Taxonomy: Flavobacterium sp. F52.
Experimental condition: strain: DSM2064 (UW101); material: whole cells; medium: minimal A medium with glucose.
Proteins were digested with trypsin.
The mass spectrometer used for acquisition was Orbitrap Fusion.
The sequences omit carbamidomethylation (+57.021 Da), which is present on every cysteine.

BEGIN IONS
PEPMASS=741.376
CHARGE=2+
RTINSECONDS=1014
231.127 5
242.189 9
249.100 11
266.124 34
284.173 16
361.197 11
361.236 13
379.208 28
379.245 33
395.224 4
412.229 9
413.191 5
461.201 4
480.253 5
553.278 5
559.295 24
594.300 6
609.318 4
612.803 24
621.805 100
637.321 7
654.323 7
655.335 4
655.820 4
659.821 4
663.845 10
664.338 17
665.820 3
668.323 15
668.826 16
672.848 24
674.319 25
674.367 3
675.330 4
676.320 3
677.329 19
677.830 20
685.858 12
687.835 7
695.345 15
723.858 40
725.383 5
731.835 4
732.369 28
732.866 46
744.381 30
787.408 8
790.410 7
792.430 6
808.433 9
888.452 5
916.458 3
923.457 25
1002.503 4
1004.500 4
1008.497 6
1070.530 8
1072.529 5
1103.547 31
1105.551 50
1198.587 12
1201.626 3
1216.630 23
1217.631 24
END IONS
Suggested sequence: HQITNTIDFQHK
Certainty: confident, 99%
PTMs: none | Elemental formula: C65H100N20O20 | Matched intensity: 55% | Backbone bonds with an ion: 11 of 11 | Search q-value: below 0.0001 | Precursor neutral mass: 1480.737 Da | Order not fixed by the main ion series: none
Fragment matches:
249.100  b2-NH3
266.124  b2
284.173  y2
361.197  b3-H2O
379.208  b3
412.229  y3
413.191  int. FQH
480.253  b4
559.295  y4
594.300  b5
659.821  b11-NH3(2+)
663.845  y11-H2O(2+)
664.338  y11-NH3(2+)
668.323  b11(2+)
668.826  b11(2+)+i
672.848  y11(2+)
674.319  y5
677.329  b6-H2O
695.345  b6
732.369  prec-H2O(2+)
732.866  prec-NH3(2+)
787.408  y6
790.410  b7-H2O
808.433  b7
888.452  y7
923.457  b8
1002.503  y8
1070.530  b9
1103.547  y9
1198.587  b10
1216.630  y10
1217.631  y10+i